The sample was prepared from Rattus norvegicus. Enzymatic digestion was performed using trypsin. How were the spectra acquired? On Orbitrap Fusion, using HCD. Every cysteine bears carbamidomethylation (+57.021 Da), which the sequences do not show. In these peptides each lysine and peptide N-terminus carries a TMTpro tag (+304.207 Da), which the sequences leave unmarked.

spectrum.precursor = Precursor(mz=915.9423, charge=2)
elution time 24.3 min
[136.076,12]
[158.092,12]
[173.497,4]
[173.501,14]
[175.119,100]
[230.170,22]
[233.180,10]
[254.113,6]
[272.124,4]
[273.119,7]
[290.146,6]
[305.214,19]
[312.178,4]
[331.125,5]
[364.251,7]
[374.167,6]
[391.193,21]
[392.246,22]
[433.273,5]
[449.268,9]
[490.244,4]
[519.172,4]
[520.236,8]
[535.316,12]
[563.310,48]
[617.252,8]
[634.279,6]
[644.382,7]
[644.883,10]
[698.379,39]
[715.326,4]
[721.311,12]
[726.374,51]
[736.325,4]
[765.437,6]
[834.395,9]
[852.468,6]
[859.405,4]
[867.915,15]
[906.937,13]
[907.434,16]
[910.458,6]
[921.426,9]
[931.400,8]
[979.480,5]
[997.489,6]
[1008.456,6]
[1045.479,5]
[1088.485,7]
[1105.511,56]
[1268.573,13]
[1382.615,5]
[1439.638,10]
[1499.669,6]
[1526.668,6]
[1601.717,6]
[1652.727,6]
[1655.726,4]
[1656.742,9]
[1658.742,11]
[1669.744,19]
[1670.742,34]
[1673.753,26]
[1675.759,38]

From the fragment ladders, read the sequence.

Precursor: m/z 915.9423; charge: 2+; neutral mass: 1829.870 Da.

y ions read from the C-terminal end; the starting point is water plus a proton (19.018):
y1 175.119: +156.101 = R
y2 290.146: +115.027 = D
y3 391.193: +101.047 = T
y4 520.236: +129.043 = E
y5 634.279: +114.043 = N
y6 721.311: +87.032 = S
y7 834.395: +113.084 = L/I
y8 921.426: +87.031 = S
y9 1008.456: +87.030 = S
y10 1105.511: +97.055 = P
y11 1268.573: +163.062 = Y
y12 1382.615: +114.042 = N
y13 1439.638: +57.023 = G
Interval from the last y ion to the full peptide (MH+): 391.24 = S with the terminal +304.21

The b ions, taken from the N-terminus, build up from a proton (1.007):
b1 392.246: +391.239 = S with the terminal +304.21
b2 449.268: +57.022 = G
b3 563.310: +114.042 = N
b4 726.374: +163.064 = Y
b6 910.458: +184.084 = a gap consistent with P + S
b7 997.489: +87.031 = S

With a calculated mass of 1829.872 Da, SGNYPSSLSNETDR is the matched peptide. These steps cannot tell L from I.

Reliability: high
Fragment matches: 136.076 = imm Y, 158.092 = y1-17, 175.119 = y1, 254.113 = int(PSS-18), 272.124 = int(PSS), 273.119 = y2-17, 290.146 = y2, 305.214 = tag ion, 331.125 = int(SNE), 364.251 = a1, 374.167 = y3-17, 391.193 = y3, 392.246 = b1, 449.268 = b2, 520.236 = y4, 535.316 = a3, 563.310 = b3, 617.252 = y5-17, 634.279 = y5, 698.379 = a4, 721.311 = y6, 726.374 = b4, 834.395 = y7, 906.937 = precursor-18^2, 907.434 = precursor-17^2, 910.458 = b6, 921.426 = y8, 979.480 = b7-18, 997.489 = b7, 1008.456 = y9, 1088.485 = y10-17, 1105.511 = y10, 1268.573 = y11, 1382.615 = y12, 1439.638 = y13